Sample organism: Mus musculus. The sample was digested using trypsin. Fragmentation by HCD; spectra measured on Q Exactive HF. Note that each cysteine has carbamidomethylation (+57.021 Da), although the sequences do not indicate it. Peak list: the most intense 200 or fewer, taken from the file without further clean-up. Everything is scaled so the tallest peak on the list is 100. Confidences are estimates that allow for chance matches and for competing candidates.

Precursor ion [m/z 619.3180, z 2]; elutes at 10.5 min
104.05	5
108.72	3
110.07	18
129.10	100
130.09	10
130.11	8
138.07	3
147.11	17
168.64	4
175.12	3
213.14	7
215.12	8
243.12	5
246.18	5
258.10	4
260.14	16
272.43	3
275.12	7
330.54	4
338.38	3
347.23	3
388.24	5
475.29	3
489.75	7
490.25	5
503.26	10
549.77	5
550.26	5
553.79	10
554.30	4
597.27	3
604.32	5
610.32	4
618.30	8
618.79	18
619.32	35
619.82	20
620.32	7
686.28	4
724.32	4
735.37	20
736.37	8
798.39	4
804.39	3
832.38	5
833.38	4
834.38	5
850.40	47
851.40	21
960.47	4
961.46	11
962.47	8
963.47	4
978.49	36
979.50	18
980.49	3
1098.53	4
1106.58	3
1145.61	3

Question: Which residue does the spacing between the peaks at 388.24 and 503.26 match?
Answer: The gap amounts to 115.02; the matching residue is asparagine (N) with deamidation at residue mass 115.03.

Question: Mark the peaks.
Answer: 147.11 = y1, 246.18 = y2, 347.23 = y3, 475.29 = y4, 604.32 = y5, 735.37 = y6, 850.40 = y7, 978.49 = y8, 489.75 = y8²⁺, 1106.58 = y9, 553.79 = y9²⁺, 260.14 = b2, 388.24 = b3, 503.26 = b4, 129.10 = y1-H2O, 130.09 = y1-NH3, 832.38 = y7-H2O, 960.47 = y8-H2O, 961.46 = y8-NH3, 243.12 = b2-NH3, 610.32 = precursor-H2O²⁺, 619.32 = precursor²⁺, 104.05 = M immonium, 130.11 = y1-H2O+i, 490.25 = y8²⁺+i, 619.82 = precursor²⁺+i, 620.32 = precursor²⁺+2i, 736.37 = y6+i, 851.40 = y7+i, 962.47 = y8-NH3+i, 963.47 = y8-NH3+2i, 979.50 = y8+i

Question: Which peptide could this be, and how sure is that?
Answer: MKKN(+0.98)MEQTVK
Probability: 0.99

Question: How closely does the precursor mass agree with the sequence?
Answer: The calculated value is m/z 619.3176, and the resulting error is +0.7 ppm.